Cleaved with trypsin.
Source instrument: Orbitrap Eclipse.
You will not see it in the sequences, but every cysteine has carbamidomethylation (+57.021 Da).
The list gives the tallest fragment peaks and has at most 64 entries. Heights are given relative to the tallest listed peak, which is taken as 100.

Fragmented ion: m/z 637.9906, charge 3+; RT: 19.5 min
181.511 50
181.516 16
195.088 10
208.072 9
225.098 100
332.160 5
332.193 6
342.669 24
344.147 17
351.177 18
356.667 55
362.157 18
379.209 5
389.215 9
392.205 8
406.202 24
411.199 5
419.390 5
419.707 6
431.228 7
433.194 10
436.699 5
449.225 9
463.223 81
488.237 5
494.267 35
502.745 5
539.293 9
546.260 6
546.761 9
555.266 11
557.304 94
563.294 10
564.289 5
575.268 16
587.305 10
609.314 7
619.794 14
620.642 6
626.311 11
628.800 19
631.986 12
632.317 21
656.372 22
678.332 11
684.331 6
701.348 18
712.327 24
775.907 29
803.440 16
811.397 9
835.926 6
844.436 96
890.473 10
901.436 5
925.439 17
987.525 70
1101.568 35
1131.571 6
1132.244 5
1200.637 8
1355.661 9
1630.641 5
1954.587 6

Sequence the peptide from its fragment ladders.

Charge 3+ and m/z 637.9906 put the neutral mass of the precursor at 1910.950 Da.

y ladder, starting at 19.018 for water plus a proton, read from the C-terminus:
y 332.193: +313.175 = an open gap
y 389.215: +57.022 = G
y 557.304: +168.089 = a gap that may be A + P (this step gives no order)
y 656.372: +99.068 = V
y 803.440: +147.068 = F
y 890.473: +87.033 = S
y 987.525: +97.052 = P
y 1101.568: +114.043 = N
y 1200.637: +99.069 = V
Last y ion to whole peptide (MH+): 711.32 = an open gap

The b series is read from the N-terminus and starts from a proton (1.007):
b2 225.098: +224.091 = a gap that may be H + S (this step gives no order)
b3 362.157: +137.059 = H
b4 433.194: +71.037 = A
b6 575.268: +142.074 = perhaps A + A
b7 712.327: +137.059 = H
b8 811.397: +99.070 = V
b9 925.439: +114.042 = N
b 1355.661: +430.222 = an open gap

These steps get as far as <gap 224.091>HA<gap 142.074>HVNPSFV<gap 168.089>G<gap 313.175>, leaving the gaps open.

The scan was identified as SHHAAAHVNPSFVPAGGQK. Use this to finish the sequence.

- SH: calculated 224.091, observed 224.091
- AA: calculated 142.074, observed 142.074
- PA: calculated 168.090, observed 168.089
- GQK: calculated 313.175, observed 313.175
Peptide mass: 1910.950 Da (calculated).

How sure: 99%
Assigned peaks:
ion	m/z
b2	225.098
internal-PSF	332.160
y3	332.193
b3-H2O	344.147
internal-HVN	351.177
b7 2+	356.667
b3	362.157
internal-AAHV	379.209
y4	389.215
b8 2+	406.202
internal-PAGGQ	411.199
internal-PSFV	431.228
b4	433.194
b9 2+	463.223
y10 2+	494.267
b10-H2O 2+	502.745
b11-H2O 2+	546.260
b11 2+	555.266
y6	557.304
y17 3+	563.294
b6	575.268
b12-H2O 2+	619.794
b12 2+	628.800
precursor-H2O 3+	631.986
precursor-NH3 3+	632.317
y7	656.372
b13 2+	678.332
a7	684.331
b7	712.327
y16 2+	775.907
y8	803.440
b8	811.397
y17-NH3 2+	835.926
y17 2+	844.436
y9	890.473
b9	925.439
y10	987.525
y11	1101.568
y12	1200.637
b13	1355.661